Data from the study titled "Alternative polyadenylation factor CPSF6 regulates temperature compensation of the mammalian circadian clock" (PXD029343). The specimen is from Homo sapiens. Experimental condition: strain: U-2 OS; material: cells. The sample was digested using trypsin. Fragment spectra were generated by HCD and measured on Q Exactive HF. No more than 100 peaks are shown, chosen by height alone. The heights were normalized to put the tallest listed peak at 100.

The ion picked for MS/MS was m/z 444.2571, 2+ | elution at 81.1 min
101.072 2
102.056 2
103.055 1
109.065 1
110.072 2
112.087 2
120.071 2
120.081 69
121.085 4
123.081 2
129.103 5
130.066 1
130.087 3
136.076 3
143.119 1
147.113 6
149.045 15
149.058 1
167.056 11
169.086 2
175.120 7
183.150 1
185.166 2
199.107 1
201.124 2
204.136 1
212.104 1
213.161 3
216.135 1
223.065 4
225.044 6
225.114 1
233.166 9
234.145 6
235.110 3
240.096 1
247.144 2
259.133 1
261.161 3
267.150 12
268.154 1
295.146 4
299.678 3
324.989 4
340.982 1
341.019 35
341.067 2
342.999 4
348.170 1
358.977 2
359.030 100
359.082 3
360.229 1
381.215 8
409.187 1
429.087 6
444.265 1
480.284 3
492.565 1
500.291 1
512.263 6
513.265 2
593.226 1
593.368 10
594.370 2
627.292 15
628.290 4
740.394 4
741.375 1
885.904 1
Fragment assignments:
- y1, 147.113
- y2, 234.145
- y3, 381.215
- y4, 480.284
- y5, 593.368
- b2, 295.146
- y1-H2O, 129.103
- y1-NH3, 130.087
- y2-H2O, 216.135
- a2, 267.150
- internal FLV, 360.229
- imm. F, 120.081
- imm. F 13C, 121.085
- a2 13C, 268.154
- y5 13C, 594.370
ID: FFLVFSK
Reliability: 99%
PTMs: none
Elemental formula: C47H66N8O9
Calculated monoisotopic mass: 886.4953 Da
Backbone bonds with an ion: 5 of 6
Order not fixed by the main ion series: none